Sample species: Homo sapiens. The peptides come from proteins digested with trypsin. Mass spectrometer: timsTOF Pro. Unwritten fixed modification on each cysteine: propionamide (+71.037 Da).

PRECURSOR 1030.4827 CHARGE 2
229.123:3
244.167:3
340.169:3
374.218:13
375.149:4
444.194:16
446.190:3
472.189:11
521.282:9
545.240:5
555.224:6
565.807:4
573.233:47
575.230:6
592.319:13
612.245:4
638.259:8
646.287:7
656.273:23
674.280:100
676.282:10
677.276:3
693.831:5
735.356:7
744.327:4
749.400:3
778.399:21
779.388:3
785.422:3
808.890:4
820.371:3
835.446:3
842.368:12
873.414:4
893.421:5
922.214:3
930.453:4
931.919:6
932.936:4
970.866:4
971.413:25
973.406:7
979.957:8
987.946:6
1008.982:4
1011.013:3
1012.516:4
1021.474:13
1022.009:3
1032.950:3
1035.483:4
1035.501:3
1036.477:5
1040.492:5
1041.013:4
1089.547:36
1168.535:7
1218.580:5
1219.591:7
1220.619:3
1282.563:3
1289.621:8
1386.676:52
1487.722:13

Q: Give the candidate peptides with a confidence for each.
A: TPCAETPAEPVDWAFAQR (firm)

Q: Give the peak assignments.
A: {"y3": 374.22, "y4": 521.28, "y5": 592.32, "y6": 778.40, "y7": 893.42, "y9": 1089.55, "y10": 1218.58, "y11": 1289.62, "y12": 1386.68, "y13": 1487.72, "y14^2": 808.89, "y17^2": 979.96, "b4": 444.19, "b5": 573.23, "b6": 674.28, "b8": 842.37, "b9": 971.41, "b12": 1282.56, "y13-H2O^2": 735.36, "b5-H2O": 555.22, "b6-H2O": 656.27, "a5": 545.24, "a6": 646.29, "precursor-H2O^2": 1021.47, "internal-PCAE": 472.19, "y10+i": 1219.59}

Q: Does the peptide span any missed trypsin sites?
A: The peptide contains none.

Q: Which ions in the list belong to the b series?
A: b4, b5, b6, b8, b9 and b12.

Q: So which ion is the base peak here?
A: The annotation at m/z 674.280 is b6, which stands for the first 6 residues (TPCAET), charge 1+.